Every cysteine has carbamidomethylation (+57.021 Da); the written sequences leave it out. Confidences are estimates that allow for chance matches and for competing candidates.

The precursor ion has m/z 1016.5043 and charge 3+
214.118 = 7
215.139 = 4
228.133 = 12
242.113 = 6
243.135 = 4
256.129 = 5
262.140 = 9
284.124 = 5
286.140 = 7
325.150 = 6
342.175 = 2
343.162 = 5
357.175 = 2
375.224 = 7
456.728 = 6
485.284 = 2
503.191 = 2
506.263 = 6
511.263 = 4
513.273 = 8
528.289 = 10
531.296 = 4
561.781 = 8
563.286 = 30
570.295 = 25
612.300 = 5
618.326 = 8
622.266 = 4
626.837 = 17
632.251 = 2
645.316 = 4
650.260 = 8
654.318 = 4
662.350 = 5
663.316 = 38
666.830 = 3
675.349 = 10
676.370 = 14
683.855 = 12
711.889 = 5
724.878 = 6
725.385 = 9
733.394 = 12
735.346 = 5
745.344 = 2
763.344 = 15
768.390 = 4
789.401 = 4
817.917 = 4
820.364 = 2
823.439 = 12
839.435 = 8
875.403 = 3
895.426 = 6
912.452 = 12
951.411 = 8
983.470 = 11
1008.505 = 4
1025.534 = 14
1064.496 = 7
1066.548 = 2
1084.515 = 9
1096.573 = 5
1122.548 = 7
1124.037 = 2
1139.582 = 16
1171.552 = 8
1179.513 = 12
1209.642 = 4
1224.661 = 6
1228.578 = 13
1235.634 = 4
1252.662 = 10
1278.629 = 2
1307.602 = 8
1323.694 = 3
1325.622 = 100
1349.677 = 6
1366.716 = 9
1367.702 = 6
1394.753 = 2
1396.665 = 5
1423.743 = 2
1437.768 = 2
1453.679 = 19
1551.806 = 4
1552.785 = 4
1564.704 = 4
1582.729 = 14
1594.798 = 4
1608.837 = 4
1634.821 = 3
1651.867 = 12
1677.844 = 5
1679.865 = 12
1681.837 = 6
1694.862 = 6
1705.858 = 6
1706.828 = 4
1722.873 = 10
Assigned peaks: 262.140: y2; 375.224: y3; 506.263: y4; 563.286: y5; 676.370: y6; 823.439: y7; 983.470: y8; 1084.515: y9; 1171.552: y10; 1228.578: y11; 1325.622: y12; 663.316: y12²⁺; 1396.665: y13; 1453.679: y14; 1582.729: y15; 528.289: b4; 912.452: b8; 456.728: b8²⁺; 1025.534: b9; 513.273: b9²⁺; 1139.582: b10; 570.295: b10²⁺; 1252.662: b11; 626.837: b11²⁺; 1366.716: b12; 683.855: b12²⁺; 733.394: b13²⁺; 1722.873: b16; 1307.602: y12-H2O; 654.318: y12-H2O²⁺; 1564.704: y15-H2O; 1124.037: y21-H2O²⁺; 284.124: b2-NH3; 511.263: b4-NH3; 895.426: b8-NH3; 1008.505: b9-NH3; 1122.548: b10-NH3; 561.781: b10-NH3²⁺; 1235.634: b11-NH3; 618.326: b11-NH3²⁺; 1349.677: b12-NH3; 675.349: b12-NH3²⁺; 724.878: b13-NH3²⁺; 789.401: b14-NH3²⁺; 1634.821: b15-NH3; 817.917: b15-NH3²⁺; 1705.858: b16-NH3; 214.118: int NV; 215.139: int EL-CO; 228.133: int LN; 242.113: int PGS; 243.135: int EL; 256.129: int PGT; 286.140: int VEG; 325.150: int NVE-H2O; 342.175: int NLN; 343.162: int NVE; 357.175: int ELN; 503.191: int PGSTC; 612.300: int PGTELN; 650.260: int PGSTCF; 725.385: b13-NH3²⁺+i
Call: (+43.01)-KEARPGTELNLNVEGAPGSTCFIGMLDK, more likely than not, 75%; or K(+43.01)EARPGTELNLNVEGAPGSTCFIGMLDK, less likely, 15%
Same sequence; the site is what is uncertain.
Observed mass: 3046.491 Da

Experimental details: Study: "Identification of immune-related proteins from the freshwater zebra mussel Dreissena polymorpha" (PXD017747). Sample source (organism): Dreissena polymorpha. The protein sample was treated with trypsin for digestion. Tandem mass spectra were obtained on Q Exactive HF.